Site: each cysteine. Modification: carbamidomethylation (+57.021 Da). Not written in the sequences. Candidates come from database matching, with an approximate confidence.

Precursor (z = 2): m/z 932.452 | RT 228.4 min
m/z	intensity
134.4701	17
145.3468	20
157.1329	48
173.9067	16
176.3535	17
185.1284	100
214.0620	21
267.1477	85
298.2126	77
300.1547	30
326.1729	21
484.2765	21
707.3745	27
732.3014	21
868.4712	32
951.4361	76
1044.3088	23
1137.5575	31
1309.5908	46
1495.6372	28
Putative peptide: LALADAGDSVEDANFVEK (0.90)
Modifications: none
Formula: C80H126N20O31
Theoretical neutral mass: 1862.8898 Da
Cleavages seen: 7 of 17
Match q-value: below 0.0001
Source protein: leucine--tRNA ligase (TRIADDRAFT_61696, B3SBQ2)
Stretches of unproven order: L1-A2, G7-V10, E11-D12, A13-K18
Annotation: a2 157.1329, b2 185.1284, b3 298.2126, int LAD 300.1547, b5 484.2765, y6 707.3745, y8 951.4361, y12 1309.5908, y14 1495.6372

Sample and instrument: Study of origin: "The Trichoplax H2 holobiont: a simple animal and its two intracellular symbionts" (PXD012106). Organism of origin: Trichoplax sp. H2. Sample conditions: material: whole animals. The digest was prepared with trypsin. Run on Q Exactive, fragmented with HCD.